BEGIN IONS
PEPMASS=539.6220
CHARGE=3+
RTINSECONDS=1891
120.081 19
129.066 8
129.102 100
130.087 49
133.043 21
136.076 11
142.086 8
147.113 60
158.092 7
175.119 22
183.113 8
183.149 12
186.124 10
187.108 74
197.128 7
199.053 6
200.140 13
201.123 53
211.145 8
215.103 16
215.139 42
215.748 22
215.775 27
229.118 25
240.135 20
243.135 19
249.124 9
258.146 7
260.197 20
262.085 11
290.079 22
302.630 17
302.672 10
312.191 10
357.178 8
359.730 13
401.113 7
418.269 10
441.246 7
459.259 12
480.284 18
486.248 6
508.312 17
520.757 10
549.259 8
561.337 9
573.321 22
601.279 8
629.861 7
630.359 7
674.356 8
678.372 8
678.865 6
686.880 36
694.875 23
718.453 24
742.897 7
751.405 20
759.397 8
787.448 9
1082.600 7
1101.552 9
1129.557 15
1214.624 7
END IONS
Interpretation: VEC(cam)EAMRPLISAIK [0.90]
Formula: C69H121N19O21S2; Calculated mass: 1615.8426 Da; Precursor error: +1.0 ppm; From protein: Carbonic anhydrase (EmuJ_000535400, A0A068Y7B2); Residues whose order the peaks leave open: C3-I10, S11-A12
Peaks accounted for: 147.113 (y1 +K), 260.197 (y2 +I), 418.269 (y4 +SA), 694.875 (y12++), 759.397 (y13++ +E), 229.118 (b2 +VE), 129.102 (y1-H2O), 130.087 (y1-NH3), 201.123 (a2), 133.043 (imm C(cam))

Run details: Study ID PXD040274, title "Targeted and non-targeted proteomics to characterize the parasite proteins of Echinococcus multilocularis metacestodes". The biological source of the sample is Echinococcus multilocularis. The digesting enzyme was trypsin. Fragment ions were generated by HCD.